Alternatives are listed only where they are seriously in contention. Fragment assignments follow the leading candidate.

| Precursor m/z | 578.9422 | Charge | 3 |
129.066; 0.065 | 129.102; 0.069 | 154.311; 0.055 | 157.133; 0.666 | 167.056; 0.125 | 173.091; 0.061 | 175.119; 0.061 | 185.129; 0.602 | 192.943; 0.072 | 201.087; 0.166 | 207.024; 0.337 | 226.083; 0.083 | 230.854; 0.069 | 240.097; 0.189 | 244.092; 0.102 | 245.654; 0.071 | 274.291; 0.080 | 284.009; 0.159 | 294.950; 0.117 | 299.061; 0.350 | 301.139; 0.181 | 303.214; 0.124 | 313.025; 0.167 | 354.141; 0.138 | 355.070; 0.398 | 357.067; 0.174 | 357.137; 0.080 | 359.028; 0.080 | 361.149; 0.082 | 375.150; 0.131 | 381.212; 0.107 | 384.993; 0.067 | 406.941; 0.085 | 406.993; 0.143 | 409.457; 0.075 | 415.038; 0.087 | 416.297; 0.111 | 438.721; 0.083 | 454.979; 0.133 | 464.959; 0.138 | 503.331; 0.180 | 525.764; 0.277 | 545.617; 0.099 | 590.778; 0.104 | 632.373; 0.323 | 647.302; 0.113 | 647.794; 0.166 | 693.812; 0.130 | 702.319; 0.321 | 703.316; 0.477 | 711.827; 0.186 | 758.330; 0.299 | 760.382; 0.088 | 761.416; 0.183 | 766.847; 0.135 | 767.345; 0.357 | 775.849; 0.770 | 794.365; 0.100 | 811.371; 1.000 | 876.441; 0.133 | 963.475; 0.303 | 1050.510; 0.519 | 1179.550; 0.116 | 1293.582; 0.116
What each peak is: 303.214: y2 +RK, 416.297: y3 +L, 503.331: y4 +S, 632.373: y5 +E, 761.416: y6 +E, 381.212: y6 2+, 876.441: y7 +D, 438.721: y7 2+, 963.475: y8 +S, 1050.510: y9 +S, 525.764: y9 2+, 1179.550: y10 +E, 1293.582: y11 +N, 647.302: y11 2+, 775.849: y13 2+ +EQ, 811.371: y14 2+ +A, 185.129: b2 +IA, 129.102: y1-H2O, 702.319: y12-H2O 2+, 766.847: y13-H2O 2+, 767.345: y13-NH3 2+, 157.133: a2, 173.091: AE-CO internal, 201.087: AE internal, 226.083: NE-H2O internal, 244.092: NE internal
Peptide: IAEQNESSDEESLRK
Conf.: very high
Formula: C69H115N21O31 | Calculated mass: 1733.8068 Da | Explained intensity: 56% | Bond coverage: 12 of 14 | Protein match: DnaJ homolog subfamily C member 1 (DNAJC1, Q96KC8) | Position in protein: 473-487 | Observed mass: 1733.805 Da | Order not shown by the fragments: E3-Q4, R14-K15

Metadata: In terms of species, the sample is from Homo sapiens. The method of fragmentation was HCD.